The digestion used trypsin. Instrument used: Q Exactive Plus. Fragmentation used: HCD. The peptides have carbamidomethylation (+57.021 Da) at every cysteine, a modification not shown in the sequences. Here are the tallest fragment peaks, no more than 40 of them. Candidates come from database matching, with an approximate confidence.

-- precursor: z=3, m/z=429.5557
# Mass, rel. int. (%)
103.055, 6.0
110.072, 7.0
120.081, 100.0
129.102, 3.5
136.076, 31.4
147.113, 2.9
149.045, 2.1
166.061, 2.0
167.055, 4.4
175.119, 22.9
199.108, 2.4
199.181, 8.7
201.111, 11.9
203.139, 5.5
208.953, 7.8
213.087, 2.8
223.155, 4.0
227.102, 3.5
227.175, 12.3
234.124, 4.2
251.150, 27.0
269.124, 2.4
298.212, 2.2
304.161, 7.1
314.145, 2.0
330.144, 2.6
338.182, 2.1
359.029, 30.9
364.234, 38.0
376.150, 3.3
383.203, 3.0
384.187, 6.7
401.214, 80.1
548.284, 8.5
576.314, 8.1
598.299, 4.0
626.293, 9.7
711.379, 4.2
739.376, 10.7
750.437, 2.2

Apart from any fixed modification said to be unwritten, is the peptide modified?
No, none to report.

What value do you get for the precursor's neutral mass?
First m/z − 1.00728, then × 3: 1285.645 Da.

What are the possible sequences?
IHIPDYFPER
Posterior probability: 99%
Could also be: none close

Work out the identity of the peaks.
120.081 = imm(F); 401.214 = y3; 364.234 = b3; 136.076 = imm(Y); 251.150 = b2; 175.119 = y1; 201.111 = y3++; 739.376 = b6; 548.284 = y4; 576.314 = b5; 304.161 = y2; 110.072 = imm(H); 384.187 = y3-NH3; 711.379 = a6; 223.155 = a2; 227.102 = int. PE; 376.150 = int. PDY; 383.203 = y3-H2O; 213.087 = int. PD; 199.108 = int. PE-CO

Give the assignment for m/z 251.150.
At m/z 251.150: b2, corresponding to the first 2 residues (IH), charge 1+.

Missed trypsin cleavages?
Missed sites: 0.

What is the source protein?
BTB domain-containing protein (A0A8D0U821), residues 454 to 463 (other genes whose proteins hold it: 5).